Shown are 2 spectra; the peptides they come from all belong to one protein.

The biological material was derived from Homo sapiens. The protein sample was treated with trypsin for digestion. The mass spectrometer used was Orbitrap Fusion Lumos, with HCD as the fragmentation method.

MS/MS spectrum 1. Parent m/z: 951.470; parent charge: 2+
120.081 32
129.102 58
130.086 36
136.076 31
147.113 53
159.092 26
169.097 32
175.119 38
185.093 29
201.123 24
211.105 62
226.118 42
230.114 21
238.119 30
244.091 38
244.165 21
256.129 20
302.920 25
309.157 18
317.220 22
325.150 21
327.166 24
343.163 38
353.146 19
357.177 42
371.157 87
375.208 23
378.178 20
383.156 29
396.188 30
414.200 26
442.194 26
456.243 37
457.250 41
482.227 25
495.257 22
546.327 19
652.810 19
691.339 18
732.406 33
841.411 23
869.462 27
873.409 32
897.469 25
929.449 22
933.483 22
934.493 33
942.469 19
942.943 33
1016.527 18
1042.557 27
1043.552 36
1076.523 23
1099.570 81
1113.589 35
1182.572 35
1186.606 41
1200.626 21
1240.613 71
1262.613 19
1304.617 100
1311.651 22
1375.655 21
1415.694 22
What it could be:
1. PAGTSVQNMFHWTQAVK (confident)
Labelled peaks:
120.081 32 imm(F)
129.102 58 y1-H2O
130.086 36 y1-NH3
136.076 31 ?
147.113 53 y1
159.092 26 imm(W)
169.097 32 b2
175.119 38 ?
185.093 29 ?
201.123 24 ?
211.105 62 ?
226.118 42 b3
230.114 21 internal AGT
238.119 30 ?
244.091 38 ?
244.165 21 ?
256.129 20 ?
302.920 25 ?
309.157 18 b4-H2O
317.220 22 y3
325.150 21 ?
327.166 24 b4
343.163 38 ?
353.146 19 ?
357.177 42 ?
371.157 87 ?
375.208 23 ?
378.178 20 ?
383.156 29 ?
396.188 30 b5-H2O
414.200 26 b5
442.194 26 ?
456.243 37 ?
457.250 41 ?
482.227 25 ?
495.257 22 b6-H2O
546.327 19 y5
652.810 19 ?
691.339 18 ?
732.406 33 y6
841.411 23 ?
869.462 27 y7
873.409 32 ?
897.469 25 ?
929.449 22 ?
933.483 22 ?
934.493 33 ?
942.469 19 precursor-H2O(2+)
942.943 33 ?
1016.527 18 y8
1042.557 27 ?
1043.552 36 ?
1076.523 23 ?
1099.570 81 ?
1113.589 35 ?
1182.572 35 ?
1186.606 41 ?
1200.626 21 ?
1240.613 71 ?
1262.613 19 ?
1304.617 100 ?
1311.651 22 ?
1375.655 21 ?
1415.694 22 ?

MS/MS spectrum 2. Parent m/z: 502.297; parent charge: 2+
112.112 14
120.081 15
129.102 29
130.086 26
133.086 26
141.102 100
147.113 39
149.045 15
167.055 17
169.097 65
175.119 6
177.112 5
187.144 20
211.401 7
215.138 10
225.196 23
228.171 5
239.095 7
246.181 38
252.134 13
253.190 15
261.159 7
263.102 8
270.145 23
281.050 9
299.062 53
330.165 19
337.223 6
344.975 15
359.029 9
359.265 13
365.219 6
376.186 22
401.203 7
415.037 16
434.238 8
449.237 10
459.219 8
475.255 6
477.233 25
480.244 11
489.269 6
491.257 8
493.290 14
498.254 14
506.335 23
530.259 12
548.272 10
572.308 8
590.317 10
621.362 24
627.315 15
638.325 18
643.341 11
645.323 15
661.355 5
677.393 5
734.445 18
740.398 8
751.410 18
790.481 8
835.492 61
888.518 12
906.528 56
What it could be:
1. PATIDFIVK (confident)
Labelled peaks:
112.112 14 ?
120.081 15 imm(F)
129.102 29 y1-H2O
130.086 26 y1-NH3
133.086 26 ?
141.102 100 a2
147.113 39 y1
149.045 15 ?
167.055 17 ?
169.097 65 b2
175.119 6 ?
177.112 5 ?
187.144 20 internal TI-CO
211.401 7 ?
215.138 10 internal TI
225.196 23 ?
228.171 5 y2-H2O
239.095 7 ?
246.181 38 y2
252.134 13 b3-H2O
253.190 15 ?
261.159 7 internal FI
263.102 8 internal DF
270.145 23 b3
281.050 9 ?
299.062 53 ?
330.165 19 internal TID
337.223 6 ?
344.975 15 ?
359.029 9 ?
359.265 13 y3
365.219 6 b4-H2O
376.186 22 internal IDF
401.203 7 internal ATID
415.037 16 ?
434.238 8 ?
449.237 10 ?
459.219 8 ?
475.255 6 internal DFIV
477.233 25 internal TIDF
480.244 11 b5-H2O
489.269 6 internal IDFI
491.257 8 ?
493.290 14 precursor-H2O(2+)
498.254 14 b5
506.335 23 y4
530.259 12 ?
548.272 10 ?
572.308 8 ?
590.317 10 ?
621.362 24 y5
627.315 15 b6-H2O
638.325 18 ?
643.341 11 ?
645.323 15 b6
661.355 5 ?
677.393 5 ?
734.445 18 y6
740.398 8 b7-H2O
751.410 18 ?
790.481 8 ?
835.492 61 y7
888.518 12 y8-H2O
906.528 56 y8

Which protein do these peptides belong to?
Gastric triacylglycerol lipase (LIPF, P07098).

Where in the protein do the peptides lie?
PATIDFIVK (151-159), PAGTSVQNMFHWTQAVK (283-299).

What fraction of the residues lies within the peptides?
They account for 26 of the protein's 398 residues (7%).